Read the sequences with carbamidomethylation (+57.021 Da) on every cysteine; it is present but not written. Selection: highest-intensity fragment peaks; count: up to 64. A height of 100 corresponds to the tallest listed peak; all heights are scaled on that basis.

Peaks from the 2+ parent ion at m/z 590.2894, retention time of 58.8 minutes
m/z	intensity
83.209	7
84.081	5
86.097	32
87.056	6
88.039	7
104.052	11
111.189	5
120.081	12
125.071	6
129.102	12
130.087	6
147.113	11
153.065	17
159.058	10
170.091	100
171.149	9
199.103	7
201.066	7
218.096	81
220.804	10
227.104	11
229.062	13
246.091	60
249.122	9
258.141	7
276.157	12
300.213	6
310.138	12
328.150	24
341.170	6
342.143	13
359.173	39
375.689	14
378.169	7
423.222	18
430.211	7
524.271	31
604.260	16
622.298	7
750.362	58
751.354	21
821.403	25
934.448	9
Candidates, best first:
1) NMLAPETFEK, 99%
PTMs: none
Formula: C52H82N12O17S
Theoretical neutral mass: 1178.5642 Da
Backbone bonds with an ion: 7 of 9
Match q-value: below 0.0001
Protein: Phosphoenolpyruvate carboxylase (ppc, Q04KL8)
Residues: 32-41
Protein's organism: Streptococcus pneumoniae
Neutral mass: 1178.564 Da
Order not shown by the fragments: N1-M2, P5-E6
Peak identities: 84.081 is K-NH3 immonium | 86.097 is L/I immonium | 87.056 is a1 | 104.052 is M immonium | 120.081 is F immonium | 129.102 is y1-H2O | 130.087 is y1-NH3 | 147.113 is y1 | 218.096 is a2 | 227.104 is int(PE) | 229.062 is b2-NH3 | 246.091 is b2 | 249.122 is int(TF) | 258.141 is y2-H2O | 276.157 is y2 | 310.138 is int(PET-H2O) | 328.150 is int(PET) | 341.170 is b3-H2O | 342.143 is b3-NH3 | 359.173 is b3 | 375.689 is y6^2 | 378.169 is int(ETF) | 423.222 is y3 | 430.211 is b4 | 524.271 is y4 | 604.260 is int(PETFE) | 750.362 is y6 | 821.403 is y7

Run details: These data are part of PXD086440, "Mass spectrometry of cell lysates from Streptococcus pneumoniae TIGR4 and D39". The study covers Streptococcus pneumoniae TIGR4 and Streptococcus pneumoniae D39. The proteins were cleaved with trypsin. MS instrument: Q Exactive HF.